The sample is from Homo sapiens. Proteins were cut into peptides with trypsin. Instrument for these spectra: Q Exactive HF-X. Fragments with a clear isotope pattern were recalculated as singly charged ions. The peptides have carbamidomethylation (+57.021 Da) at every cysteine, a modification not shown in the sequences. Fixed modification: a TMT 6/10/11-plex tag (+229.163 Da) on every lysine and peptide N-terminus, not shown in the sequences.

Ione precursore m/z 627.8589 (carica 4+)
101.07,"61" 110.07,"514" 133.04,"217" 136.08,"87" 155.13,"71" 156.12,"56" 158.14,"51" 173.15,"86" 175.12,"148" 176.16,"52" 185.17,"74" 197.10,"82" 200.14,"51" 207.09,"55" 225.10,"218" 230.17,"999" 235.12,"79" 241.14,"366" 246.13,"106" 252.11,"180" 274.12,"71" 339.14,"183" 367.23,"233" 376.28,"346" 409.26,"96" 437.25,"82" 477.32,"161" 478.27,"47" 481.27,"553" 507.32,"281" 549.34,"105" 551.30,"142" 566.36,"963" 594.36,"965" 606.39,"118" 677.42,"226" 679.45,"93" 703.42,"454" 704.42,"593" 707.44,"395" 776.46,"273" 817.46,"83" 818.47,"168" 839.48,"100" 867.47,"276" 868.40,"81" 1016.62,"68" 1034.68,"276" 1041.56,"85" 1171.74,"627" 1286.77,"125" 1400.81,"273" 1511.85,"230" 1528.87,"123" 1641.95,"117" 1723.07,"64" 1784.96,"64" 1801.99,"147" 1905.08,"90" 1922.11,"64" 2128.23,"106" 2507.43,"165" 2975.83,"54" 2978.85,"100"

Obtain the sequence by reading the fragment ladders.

Precursor at m/z 627.8589 and 4+, hence neutral mass 2507.406 Da.

y ladder, starting at 19.018 for water plus a proton, read from the C-terminus:
y1 376.28: +357.26 = K(+229.16)
y2 507.32: +131.04 = M
y3 606.39: +99.07 = V
y4 677.42: +71.03 = A
y5 1034.68: +357.26 = K(+229.16)
y6 1171.74: +137.06 = H
y7 1286.77: +115.03 = D
y8 1400.81: +114.04 = N
y9 1528.87: +128.06 = Q
y10 1641.95: +113.08 = L/I
y11 1801.99: +160.04 = C(+57.02)
The whole peptide (MH+) lies 706.42 above the last y ion, matching a gap (residues unknown)

b series, N-terminal residue first, counted from a proton (1.007):
b1 367.23: +366.22 = H with the terminal +229.16
b2 481.27: +114.04 = N
b3 594.36: +113.09 = L/I
b4 707.44: +113.08 = L/I
b5 867.47: +160.03 = C(+57.02)

The matching sequence is HNIICLQNDHKAVMK, which has a calculated mass of 2507.407 Da. The steps do not tell L from I, so the letters chosen there are not shown by the ladders.

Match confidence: secure
Interpreted peaks: 101.07 is immonium Q, 110.07 is immonium H, 133.04 is immonium C(cam), 230.17 is tag ion, 241.14 is b2²⁺, 246.13 is internal IC-CO, 274.12 is internal IC, 367.23 is b1, 376.28 is y1, 481.27 is b2, 507.32 is y2, 566.36 is a3, 594.36 is b3, 606.39 is y3, 677.42 is y4, 679.45 is a4, 707.44 is b4, 839.48 is a5, 867.47 is b5, 1034.68 is y5, 1171.74 is y6, 1286.77 is y7, 1400.81 is y8, 1511.85 is y9-NH3, 1528.87 is y9, 1641.95 is y10, 1784.96 is y11-NH3, 1801.99 is y11